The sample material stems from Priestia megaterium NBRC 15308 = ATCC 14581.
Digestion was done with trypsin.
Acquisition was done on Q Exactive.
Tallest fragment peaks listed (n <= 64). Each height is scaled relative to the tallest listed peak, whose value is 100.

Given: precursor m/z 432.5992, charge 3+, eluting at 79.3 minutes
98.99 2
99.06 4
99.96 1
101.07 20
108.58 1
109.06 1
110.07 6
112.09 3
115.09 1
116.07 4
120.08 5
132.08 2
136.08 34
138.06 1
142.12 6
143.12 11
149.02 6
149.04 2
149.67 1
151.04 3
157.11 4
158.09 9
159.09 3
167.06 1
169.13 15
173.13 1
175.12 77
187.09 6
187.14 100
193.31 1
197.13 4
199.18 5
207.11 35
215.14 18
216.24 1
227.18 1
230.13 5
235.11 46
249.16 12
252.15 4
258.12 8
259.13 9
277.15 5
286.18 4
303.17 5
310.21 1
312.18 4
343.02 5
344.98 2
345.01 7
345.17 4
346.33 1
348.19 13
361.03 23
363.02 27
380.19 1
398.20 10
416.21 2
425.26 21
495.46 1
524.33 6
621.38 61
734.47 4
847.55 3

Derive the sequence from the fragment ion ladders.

The uncharged mass of the precursor at m/z 432.5992 (3+) is 1294.776 Da.

The y series goes from the C-terminus, and its starting value is water plus a proton (19.018):
y1 175.12: +156.10 = R
y2 312.18: +137.06 = H
y3 425.26: +113.08 = L/I
y4 524.33: +99.07 = V
y5 621.38: +97.05 = P
y6 734.47: +113.09 = L/I
y7 847.55: +113.08 = L/I
From: last y ion; to: whole peptide (MH+); difference: 448.23 = a gap of unknown composition

b series, reading in from the N-terminus, initial value a proton (1.007):
b2 215.14: +214.13 = perhaps L/I + T (order unknown)
b3 286.18: +71.04 = A

Given the precursor mass, the b ion at 286.18 and the y ion at 847.55 break bonds that are 163.06 apart: Y

That gives (214.13 Da)AYLLPVLHR; these steps do not settle the rest. L is written for L/I.

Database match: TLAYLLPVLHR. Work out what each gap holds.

Gap 214.13 -> TL (214.132)
Total: 1294.776 Da calculated, 1294.776 Da from the precursor.

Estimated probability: 99%
Fragment assignments: immonium H (110.07), immonium R-NH3 (112.09), immonium Y (136.08), y1-H2O (157.11), y1-NH3 (158.09), y1 (175.12), a2 (187.14), b2-H2O (197.13), int(LL-CO) (199.18), int(AY-CO) (207.11), b2 (215.14), int(LL) (227.18), int(AY) (235.11), int(YL-CO) (249.16), int(YL) (277.15), b3 (286.18), int(LPV) (310.21), y2 (312.18), int(LAY) (348.19), y3 (425.26), y4 (524.33), y5 (621.38), y6 (734.47), y7 (847.55)